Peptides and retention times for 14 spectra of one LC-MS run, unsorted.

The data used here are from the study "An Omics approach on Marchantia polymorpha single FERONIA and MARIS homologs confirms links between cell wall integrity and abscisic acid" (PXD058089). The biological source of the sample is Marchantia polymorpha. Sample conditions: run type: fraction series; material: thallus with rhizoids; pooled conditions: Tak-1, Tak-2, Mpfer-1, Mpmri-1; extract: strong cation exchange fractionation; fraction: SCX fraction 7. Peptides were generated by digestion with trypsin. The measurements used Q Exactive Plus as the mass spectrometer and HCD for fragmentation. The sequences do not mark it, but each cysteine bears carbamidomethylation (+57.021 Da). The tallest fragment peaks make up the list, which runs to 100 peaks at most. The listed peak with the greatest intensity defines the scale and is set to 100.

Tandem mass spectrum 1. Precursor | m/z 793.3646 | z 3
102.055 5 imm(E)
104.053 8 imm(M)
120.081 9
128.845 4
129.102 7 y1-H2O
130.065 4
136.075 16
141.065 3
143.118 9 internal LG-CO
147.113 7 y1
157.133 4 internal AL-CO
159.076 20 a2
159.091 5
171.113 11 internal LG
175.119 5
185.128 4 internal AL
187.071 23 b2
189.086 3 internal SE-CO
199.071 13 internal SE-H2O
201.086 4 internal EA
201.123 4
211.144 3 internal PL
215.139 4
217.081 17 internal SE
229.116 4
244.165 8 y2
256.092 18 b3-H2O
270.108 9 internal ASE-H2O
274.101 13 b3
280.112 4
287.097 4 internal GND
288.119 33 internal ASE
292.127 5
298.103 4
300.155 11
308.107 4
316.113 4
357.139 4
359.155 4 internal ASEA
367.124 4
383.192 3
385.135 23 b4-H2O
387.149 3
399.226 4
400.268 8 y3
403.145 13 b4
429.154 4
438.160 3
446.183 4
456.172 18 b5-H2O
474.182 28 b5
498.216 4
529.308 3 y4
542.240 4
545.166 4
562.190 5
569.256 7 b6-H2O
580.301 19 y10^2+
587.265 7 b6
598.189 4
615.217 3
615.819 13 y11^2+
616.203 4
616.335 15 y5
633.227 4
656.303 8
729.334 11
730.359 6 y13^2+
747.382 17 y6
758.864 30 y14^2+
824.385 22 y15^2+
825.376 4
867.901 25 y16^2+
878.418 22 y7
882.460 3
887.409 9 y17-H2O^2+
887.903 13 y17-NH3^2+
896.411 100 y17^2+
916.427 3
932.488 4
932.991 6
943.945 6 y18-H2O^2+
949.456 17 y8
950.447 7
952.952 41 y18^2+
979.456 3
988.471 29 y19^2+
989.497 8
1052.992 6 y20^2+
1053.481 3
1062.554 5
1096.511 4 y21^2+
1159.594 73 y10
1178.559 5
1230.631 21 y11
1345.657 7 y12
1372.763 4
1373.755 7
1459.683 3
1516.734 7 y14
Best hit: DASEALGSMGNDAPLAMMSERPK
ID confidence: high
RT: 82.2 min

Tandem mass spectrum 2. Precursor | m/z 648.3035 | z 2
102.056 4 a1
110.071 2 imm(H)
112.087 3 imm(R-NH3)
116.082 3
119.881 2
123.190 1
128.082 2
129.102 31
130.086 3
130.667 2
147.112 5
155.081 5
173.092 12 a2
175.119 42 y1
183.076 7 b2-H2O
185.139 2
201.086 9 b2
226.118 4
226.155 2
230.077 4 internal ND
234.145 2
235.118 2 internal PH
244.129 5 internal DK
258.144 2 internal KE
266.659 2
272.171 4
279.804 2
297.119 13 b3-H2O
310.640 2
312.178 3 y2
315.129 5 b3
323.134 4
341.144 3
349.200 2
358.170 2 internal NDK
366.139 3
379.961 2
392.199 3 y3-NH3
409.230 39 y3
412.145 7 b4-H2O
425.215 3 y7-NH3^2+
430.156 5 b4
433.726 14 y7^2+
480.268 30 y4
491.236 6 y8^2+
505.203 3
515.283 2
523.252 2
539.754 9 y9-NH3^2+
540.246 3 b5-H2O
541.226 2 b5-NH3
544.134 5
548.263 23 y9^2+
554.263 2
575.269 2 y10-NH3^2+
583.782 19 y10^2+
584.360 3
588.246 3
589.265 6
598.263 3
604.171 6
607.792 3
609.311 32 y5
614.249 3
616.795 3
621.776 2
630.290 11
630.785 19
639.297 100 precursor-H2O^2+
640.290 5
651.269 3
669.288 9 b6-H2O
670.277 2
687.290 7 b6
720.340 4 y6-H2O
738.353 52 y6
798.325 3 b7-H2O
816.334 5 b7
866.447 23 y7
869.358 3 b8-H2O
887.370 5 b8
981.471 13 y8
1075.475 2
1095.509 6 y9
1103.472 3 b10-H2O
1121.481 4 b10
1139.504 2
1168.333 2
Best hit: EANDKEEAPHR
ID confidence: high
RT: 5.6 min

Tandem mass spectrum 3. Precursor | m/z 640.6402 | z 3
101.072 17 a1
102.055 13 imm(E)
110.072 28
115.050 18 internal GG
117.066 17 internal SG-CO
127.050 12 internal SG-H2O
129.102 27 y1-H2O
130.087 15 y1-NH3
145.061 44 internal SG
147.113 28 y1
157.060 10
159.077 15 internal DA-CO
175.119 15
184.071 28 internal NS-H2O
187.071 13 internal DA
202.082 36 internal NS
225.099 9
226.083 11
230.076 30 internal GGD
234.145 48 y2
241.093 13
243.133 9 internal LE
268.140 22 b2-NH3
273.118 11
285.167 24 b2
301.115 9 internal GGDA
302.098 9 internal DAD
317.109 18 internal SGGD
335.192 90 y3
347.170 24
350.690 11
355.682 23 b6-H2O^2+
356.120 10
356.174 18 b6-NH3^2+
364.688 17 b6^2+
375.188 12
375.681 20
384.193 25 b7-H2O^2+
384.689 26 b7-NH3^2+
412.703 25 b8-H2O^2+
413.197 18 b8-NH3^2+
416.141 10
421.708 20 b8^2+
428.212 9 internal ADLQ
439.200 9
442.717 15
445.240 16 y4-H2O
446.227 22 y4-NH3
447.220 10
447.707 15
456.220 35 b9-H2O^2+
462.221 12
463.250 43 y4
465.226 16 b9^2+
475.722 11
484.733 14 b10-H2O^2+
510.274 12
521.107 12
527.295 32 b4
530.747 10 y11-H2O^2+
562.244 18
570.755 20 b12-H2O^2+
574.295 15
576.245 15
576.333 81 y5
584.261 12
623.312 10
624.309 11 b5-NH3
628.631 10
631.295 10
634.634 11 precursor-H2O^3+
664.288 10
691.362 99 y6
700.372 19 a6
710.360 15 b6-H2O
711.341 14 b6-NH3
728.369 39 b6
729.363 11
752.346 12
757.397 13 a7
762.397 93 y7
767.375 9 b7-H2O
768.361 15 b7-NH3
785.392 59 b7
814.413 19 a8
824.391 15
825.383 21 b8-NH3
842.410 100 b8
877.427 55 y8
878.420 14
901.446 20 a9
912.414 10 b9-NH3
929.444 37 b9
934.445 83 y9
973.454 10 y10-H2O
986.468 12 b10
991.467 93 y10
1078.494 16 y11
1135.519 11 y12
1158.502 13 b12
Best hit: QRLENSGGSGGDADLQTSK
ID confidence: high
RT: 24.8 min

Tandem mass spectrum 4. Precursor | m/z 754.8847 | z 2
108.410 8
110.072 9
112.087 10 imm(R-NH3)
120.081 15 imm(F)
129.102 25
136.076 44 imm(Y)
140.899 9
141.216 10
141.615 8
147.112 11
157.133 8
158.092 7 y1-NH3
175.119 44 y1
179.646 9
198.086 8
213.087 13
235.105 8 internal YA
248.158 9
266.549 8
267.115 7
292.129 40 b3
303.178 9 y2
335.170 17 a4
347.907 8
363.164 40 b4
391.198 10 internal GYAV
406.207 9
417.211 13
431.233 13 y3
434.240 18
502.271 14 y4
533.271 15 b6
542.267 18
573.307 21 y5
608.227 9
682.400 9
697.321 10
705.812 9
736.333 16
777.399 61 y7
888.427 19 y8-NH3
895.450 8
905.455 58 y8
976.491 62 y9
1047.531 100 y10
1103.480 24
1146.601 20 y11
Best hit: AGYAVAAQGFAAQQR
ID confidence: high
RT: 57.5 min

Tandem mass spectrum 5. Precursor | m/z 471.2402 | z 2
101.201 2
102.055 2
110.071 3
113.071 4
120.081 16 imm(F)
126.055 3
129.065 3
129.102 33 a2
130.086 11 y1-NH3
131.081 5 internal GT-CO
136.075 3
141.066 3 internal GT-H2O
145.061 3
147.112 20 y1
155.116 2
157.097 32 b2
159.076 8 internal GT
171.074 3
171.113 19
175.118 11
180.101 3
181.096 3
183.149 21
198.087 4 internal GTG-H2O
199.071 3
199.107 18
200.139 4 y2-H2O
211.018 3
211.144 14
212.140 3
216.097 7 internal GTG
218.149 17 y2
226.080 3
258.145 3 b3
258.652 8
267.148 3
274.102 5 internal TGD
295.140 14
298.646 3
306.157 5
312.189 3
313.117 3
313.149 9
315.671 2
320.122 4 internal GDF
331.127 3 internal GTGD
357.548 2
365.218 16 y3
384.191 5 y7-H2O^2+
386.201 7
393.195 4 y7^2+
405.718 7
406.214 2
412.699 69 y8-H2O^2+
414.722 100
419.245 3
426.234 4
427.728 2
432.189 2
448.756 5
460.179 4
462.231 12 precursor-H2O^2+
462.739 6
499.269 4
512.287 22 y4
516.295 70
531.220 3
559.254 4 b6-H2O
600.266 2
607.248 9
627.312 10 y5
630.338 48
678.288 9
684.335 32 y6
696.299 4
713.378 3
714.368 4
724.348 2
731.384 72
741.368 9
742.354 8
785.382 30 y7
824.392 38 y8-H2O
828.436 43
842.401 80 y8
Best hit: VGTGDFFAK
ID confidence: high
RT: 55.5 min

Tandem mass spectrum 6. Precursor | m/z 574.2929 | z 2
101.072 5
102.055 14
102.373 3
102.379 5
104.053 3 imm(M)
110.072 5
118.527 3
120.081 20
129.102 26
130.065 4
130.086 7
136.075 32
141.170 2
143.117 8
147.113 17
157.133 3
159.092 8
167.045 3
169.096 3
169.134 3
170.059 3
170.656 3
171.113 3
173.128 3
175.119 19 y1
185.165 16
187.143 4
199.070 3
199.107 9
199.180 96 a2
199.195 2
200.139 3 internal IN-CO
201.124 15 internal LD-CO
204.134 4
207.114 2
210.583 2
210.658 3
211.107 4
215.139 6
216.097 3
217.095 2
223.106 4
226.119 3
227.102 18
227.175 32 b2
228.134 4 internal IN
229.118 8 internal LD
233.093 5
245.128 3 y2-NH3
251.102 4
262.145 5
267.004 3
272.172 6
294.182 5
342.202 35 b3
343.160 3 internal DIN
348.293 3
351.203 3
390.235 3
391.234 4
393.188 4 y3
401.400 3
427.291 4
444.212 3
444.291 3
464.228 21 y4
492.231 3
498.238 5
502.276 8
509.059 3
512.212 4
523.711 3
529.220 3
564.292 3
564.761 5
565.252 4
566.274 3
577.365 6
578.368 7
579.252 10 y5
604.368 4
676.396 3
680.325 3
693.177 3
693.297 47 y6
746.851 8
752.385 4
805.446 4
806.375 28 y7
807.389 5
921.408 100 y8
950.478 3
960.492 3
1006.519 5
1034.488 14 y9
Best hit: LLDINDAMSR
ID confidence: high
RT: 70.0 min

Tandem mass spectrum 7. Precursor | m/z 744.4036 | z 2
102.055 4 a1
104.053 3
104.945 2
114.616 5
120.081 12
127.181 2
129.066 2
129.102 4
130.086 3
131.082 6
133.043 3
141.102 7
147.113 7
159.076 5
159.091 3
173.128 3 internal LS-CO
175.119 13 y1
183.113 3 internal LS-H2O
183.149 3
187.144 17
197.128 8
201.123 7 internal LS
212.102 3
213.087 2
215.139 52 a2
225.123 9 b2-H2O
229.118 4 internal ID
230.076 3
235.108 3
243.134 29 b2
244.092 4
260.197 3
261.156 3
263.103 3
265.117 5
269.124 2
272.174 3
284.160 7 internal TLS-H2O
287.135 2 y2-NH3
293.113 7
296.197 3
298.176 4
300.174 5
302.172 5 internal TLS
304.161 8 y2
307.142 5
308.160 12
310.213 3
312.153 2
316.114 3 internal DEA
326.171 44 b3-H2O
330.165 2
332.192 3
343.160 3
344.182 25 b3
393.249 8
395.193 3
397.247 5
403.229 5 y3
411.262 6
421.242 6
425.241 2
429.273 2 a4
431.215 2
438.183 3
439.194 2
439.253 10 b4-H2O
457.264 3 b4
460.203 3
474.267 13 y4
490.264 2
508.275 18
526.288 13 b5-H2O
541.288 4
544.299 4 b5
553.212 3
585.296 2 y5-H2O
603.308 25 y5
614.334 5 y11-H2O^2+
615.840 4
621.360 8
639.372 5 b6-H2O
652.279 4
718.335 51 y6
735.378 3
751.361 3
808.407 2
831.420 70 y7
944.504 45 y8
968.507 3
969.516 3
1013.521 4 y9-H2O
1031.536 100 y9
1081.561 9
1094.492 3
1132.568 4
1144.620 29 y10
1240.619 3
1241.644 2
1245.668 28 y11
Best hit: ELTLSLIDEAVER
ID confidence: high
RT: 88.3 min

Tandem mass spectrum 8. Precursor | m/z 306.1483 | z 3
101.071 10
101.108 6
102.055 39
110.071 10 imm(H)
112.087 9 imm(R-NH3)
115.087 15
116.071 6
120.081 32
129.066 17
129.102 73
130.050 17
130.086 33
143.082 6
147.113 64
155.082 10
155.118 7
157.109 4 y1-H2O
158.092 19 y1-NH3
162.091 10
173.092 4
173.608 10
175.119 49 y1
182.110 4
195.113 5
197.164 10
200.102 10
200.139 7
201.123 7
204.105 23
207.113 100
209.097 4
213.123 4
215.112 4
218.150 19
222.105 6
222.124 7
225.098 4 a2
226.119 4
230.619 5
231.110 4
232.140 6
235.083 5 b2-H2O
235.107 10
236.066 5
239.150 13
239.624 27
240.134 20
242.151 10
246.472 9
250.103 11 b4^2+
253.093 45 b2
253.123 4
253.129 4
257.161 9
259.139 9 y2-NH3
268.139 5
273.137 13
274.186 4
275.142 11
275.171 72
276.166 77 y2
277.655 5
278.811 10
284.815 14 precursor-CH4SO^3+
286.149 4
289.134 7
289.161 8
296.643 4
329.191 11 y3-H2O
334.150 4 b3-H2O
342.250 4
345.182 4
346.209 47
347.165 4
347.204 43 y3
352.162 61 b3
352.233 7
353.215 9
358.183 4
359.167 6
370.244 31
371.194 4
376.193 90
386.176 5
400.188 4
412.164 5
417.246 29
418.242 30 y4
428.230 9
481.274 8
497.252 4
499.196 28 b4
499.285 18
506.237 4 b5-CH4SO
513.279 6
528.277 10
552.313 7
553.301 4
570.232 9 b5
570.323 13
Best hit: DHVM[Oxidation]AATR
ID confidence: high
Likely interfering peptide: KQLEAAGAK (3+, m/z 305.85): 147.113 y1, 218.150 y2, 257.161 b2, 275.171 y3, 346.209 y4, 370.244 b3, 417.246 y5, 499.285 b4, 570.323 b5
RT: 0.2 min

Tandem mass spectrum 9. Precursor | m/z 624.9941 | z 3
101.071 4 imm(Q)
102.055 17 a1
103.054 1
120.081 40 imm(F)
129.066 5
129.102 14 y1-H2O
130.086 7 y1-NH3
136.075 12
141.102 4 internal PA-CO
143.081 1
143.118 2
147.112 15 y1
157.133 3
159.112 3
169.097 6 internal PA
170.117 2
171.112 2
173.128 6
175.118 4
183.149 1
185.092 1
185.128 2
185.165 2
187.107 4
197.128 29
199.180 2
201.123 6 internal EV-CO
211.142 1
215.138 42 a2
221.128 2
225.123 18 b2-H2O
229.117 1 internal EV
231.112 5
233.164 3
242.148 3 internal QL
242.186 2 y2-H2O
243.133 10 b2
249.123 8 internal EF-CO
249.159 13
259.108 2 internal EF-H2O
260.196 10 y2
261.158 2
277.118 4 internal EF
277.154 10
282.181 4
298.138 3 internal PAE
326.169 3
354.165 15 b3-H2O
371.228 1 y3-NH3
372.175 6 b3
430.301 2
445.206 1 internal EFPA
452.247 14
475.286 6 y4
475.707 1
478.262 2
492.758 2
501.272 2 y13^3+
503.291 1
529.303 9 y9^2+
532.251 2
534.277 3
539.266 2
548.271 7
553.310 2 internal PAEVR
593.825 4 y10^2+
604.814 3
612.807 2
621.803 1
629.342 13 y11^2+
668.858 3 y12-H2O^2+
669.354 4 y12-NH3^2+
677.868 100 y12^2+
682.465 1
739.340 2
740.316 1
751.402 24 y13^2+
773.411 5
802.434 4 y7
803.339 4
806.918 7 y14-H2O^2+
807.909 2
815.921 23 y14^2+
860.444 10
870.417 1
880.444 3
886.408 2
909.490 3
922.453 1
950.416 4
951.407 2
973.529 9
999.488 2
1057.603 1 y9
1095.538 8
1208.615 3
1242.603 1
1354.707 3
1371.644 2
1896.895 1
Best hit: EIEFPAEVRPTESQLK
ID confidence: high
RT: 72.6 min

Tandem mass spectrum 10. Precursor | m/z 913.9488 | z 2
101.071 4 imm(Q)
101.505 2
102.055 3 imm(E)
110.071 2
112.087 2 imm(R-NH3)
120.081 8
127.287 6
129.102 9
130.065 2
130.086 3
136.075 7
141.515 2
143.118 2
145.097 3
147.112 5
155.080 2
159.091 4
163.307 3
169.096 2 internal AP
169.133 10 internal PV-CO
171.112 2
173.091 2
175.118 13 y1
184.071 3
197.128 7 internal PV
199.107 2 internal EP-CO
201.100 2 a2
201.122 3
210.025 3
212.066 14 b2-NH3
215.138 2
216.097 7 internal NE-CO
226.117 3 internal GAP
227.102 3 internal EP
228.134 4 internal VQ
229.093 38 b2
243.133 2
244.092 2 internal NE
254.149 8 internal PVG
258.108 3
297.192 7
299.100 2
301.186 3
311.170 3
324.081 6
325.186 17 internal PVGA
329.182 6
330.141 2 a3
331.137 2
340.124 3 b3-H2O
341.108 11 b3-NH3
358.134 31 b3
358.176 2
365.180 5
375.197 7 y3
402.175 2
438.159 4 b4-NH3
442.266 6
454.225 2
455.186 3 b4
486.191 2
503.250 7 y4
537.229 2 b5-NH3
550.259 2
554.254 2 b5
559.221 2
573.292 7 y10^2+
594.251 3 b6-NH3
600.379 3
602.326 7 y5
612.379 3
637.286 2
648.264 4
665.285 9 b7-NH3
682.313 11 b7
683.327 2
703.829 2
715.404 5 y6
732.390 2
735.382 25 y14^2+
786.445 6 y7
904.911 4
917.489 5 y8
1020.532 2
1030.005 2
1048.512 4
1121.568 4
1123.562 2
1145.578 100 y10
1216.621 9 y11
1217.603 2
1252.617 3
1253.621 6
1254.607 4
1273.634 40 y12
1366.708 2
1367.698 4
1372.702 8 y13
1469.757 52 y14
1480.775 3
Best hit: NNEPVGAPMMALVQAER
ID confidence: high
RT: 83.5 min

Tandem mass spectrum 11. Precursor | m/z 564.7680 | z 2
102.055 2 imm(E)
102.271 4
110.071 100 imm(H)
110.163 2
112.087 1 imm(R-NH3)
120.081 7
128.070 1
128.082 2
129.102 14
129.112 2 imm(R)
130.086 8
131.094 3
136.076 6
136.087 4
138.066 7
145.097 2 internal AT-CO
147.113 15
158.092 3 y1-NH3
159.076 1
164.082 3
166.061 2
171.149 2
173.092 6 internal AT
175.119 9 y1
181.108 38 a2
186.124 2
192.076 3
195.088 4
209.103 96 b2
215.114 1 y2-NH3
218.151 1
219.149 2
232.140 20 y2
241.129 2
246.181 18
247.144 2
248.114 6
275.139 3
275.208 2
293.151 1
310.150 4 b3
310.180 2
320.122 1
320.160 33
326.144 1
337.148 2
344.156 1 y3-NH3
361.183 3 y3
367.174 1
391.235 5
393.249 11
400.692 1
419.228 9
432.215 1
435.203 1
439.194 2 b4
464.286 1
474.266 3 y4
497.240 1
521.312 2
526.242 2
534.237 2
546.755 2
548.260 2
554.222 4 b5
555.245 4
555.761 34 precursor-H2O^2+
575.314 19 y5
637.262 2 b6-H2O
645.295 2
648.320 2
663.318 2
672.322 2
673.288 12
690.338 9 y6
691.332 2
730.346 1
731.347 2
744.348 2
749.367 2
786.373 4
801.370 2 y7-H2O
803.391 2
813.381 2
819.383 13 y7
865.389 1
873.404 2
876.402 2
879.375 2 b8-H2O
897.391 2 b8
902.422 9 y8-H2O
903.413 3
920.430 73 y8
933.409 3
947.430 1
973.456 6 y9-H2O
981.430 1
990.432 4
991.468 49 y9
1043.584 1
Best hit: HATEDTIEGR
ID confidence: high
RT: 13.8 min

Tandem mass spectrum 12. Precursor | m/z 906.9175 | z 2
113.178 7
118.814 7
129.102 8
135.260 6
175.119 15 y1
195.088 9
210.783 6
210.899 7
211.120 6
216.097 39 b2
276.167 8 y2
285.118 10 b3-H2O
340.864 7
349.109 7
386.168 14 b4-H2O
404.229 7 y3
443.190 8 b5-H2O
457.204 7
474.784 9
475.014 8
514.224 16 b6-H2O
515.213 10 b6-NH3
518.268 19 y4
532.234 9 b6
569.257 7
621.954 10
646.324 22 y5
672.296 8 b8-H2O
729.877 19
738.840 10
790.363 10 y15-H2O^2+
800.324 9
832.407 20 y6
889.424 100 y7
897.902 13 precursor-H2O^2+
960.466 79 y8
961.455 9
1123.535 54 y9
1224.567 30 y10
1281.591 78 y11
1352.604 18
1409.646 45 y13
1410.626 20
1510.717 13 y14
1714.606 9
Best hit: TNSTGAGTYAGWQNQTR
ID confidence: high
RT: 46.4 min

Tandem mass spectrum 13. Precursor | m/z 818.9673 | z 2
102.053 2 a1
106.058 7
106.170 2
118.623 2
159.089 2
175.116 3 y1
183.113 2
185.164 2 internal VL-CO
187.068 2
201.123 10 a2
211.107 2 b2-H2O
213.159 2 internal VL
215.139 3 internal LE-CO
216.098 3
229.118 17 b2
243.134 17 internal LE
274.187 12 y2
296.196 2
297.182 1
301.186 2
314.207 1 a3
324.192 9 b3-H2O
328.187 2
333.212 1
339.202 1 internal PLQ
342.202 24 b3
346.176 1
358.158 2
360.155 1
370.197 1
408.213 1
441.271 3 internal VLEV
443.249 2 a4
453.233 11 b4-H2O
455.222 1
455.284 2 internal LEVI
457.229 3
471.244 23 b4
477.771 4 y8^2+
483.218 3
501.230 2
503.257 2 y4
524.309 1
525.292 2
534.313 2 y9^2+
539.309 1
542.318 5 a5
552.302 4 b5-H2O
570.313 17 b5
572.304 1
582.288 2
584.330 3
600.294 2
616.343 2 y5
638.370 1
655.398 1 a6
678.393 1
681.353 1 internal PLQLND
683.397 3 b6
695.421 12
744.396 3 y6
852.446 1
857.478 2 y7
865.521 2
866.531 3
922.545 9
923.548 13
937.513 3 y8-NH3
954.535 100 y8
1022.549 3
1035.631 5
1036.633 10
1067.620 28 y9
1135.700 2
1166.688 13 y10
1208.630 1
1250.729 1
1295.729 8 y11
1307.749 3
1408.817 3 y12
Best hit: EVLEVIPLQLNDVR
ID confidence: high
Likely interfering peptide: TGGLGDVLGGLPPALAAR (2+, m/z 817.97): 216.098 b3, 501.230 b6, 600.294 b7, 695.421 y7, 865.521 y9, 922.545 y10, 1035.631 y11
RT: 89.1 min

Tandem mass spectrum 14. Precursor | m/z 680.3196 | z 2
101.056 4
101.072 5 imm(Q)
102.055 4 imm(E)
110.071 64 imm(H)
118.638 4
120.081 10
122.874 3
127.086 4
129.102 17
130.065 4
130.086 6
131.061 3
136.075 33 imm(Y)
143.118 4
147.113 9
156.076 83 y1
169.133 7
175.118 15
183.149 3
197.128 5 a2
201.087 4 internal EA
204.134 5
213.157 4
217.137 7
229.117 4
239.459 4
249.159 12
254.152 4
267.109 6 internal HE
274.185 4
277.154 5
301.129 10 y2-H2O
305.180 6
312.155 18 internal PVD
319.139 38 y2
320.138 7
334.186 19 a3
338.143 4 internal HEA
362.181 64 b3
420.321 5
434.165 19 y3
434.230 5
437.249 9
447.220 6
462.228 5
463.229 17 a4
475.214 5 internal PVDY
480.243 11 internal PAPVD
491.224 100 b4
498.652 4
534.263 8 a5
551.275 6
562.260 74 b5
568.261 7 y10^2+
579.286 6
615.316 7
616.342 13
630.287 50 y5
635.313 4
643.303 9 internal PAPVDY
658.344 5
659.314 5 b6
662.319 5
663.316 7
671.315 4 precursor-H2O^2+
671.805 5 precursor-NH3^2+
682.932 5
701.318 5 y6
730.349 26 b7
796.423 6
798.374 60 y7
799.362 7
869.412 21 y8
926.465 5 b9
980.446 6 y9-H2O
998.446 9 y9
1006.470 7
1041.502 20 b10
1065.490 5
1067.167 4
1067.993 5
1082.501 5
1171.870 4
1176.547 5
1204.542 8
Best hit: [Gln->pyro-Glu]-QLHEAPAPVDYH
ID confidence: high
RT: 57.7 min